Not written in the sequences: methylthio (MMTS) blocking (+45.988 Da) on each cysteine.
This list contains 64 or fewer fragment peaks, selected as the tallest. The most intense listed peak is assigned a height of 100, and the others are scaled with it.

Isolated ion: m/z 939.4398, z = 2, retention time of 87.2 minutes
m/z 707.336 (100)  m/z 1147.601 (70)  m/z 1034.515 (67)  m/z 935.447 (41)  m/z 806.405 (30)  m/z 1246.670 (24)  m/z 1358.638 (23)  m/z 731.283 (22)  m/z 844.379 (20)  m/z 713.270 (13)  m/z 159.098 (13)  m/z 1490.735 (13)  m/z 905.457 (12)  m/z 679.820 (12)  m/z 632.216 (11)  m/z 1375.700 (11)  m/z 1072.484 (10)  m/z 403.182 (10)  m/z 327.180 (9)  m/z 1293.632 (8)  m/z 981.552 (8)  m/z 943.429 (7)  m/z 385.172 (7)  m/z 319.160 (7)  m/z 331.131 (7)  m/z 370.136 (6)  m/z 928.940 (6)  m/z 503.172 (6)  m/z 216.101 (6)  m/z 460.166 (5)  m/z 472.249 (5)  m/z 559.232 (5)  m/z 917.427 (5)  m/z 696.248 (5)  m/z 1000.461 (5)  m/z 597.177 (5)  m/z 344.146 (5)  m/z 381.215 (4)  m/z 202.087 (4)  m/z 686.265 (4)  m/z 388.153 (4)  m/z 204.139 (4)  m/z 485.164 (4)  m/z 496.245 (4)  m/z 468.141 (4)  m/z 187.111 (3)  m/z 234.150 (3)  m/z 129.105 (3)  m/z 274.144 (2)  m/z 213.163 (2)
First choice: GDSQDEVIVEVPNDFSK 99%
Molecular formula: C80H124N20O32; Error: -2.1 ppm; Share of listed intensity explained: 73%; Precursor neutral mass: 1876.865 Da; Residues the ladder does not order: G1-Q4, P12-N13, F15-K17
Annotation: y3 at 381.22 | y4 at 496.25 | y6 at 707.34 | y7 at 806.41 | y8 at 935.45 | y9 at 1034.52 | y10 at 1147.60 | y11 at 1246.67 | y12 at 1375.70 | y13 at 1490.74 | b4 at 388.15 | b5 at 503.17 | b6 at 632.22 | b7 at 731.28 | b8 at 844.38 | b9 at 943.43 | b10 at 1072.48 | y8-H2O at 917.43 | b4-H2O at 370.14 | b5-H2O at 485.16 | b7-H2O at 713.27 | internal DEV at 344.15 | internal SQDE at 460.17

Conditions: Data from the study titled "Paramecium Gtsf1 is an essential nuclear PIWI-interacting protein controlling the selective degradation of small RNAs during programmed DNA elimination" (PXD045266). The sample was obtained from Paramecium triaurelia. Conditions of this sample: strain: 51; material: whole cells; time: about 1.5 h before onset of autogamy; extract: anti-FLAG immunoprecipitation. For digestion, trypsin was used. The mass spectrometer used for acquisition was LTQ Orbitrap Elite.